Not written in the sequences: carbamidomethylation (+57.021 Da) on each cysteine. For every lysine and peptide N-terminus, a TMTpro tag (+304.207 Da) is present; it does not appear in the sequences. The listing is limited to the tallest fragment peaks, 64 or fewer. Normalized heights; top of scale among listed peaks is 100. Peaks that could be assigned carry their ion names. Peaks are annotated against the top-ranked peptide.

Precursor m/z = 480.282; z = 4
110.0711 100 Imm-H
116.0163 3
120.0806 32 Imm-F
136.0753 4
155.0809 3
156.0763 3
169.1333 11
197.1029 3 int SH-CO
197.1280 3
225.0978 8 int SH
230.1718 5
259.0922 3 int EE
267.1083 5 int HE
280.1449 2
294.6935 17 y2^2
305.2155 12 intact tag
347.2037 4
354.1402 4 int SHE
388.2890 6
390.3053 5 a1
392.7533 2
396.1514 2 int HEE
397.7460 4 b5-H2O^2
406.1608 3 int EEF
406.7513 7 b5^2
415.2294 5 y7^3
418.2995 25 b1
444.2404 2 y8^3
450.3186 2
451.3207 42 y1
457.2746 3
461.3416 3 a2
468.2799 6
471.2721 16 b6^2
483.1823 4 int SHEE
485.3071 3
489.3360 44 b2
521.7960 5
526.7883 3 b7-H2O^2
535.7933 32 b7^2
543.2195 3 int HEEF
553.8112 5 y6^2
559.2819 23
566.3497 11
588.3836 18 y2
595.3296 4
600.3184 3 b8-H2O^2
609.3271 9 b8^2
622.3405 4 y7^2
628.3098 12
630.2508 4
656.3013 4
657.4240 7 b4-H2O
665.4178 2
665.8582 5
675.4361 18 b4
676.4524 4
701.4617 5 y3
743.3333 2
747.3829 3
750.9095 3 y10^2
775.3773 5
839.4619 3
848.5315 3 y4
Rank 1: LAVSHEEFLHK (confidence 99%)
Mods: only the fixed ones | Formula: C76[13C]14H142N18[15N]4O23 | Matched intensity: 76% | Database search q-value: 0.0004 | From protein: Dystonin (DST, Q03001) | Position in protein: 3511-3521 | Protein's organism: Homo sapiens | Neutral mass: 1917.099 Da

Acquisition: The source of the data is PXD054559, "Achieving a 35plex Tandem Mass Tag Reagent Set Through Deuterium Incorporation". Organism of origin: Homo sapiens. Sample details: material: cells. The sample was digested using trypsin. The technique used to fragment the peptides was HCD.